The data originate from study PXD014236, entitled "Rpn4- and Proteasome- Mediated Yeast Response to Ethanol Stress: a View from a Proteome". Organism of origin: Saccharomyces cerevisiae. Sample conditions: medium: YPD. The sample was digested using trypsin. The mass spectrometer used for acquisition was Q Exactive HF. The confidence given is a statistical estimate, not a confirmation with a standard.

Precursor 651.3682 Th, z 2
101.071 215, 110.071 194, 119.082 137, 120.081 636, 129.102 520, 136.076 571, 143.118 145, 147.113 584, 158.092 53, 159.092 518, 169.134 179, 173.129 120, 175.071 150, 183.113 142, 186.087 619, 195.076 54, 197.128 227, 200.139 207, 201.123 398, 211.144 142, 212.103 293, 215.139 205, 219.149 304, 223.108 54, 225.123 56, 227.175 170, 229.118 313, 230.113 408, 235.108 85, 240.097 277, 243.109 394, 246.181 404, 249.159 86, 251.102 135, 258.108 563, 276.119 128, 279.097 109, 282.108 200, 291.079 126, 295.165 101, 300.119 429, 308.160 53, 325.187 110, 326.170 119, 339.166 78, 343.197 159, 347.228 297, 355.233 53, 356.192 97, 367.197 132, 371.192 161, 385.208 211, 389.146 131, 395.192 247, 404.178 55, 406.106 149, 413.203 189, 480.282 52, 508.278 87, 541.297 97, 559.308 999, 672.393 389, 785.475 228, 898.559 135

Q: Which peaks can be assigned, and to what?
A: 101.071: Imm-Q | 129.102: y(1)-H2O | 147.113: y(1) | 175.071: b(2) | 258.108: b(3)-H2O | 276.119: b(3) | 282.108: int PDS-H2O | 300.119: int PDS | 325.187: int TQL-H2O | 326.170: int LPD | 343.197: int TQL | 347.228: y(3) | 355.233: int QLI | 404.178: b(4) | 413.203: int LPDS | 541.297: y(5)-H2O | 559.308: y(5) | 672.393: y(6) | 785.475: y(7) | 898.559: y(8)

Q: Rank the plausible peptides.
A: SSTQLILPDSIK
Est. probability: 0.99
Other candidates: none

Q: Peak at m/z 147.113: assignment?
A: m/z 147.113 is identified as y(1), representing the last residue (K), charge 1+.

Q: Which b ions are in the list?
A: b2, b3 and b4.

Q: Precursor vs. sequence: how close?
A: The error is -1.5 ppm, given a calculated m/z of 651.3692.

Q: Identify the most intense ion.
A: Peak m/z 559.308 -> y(5): the last 5 residues (PDSIK), charge 1+.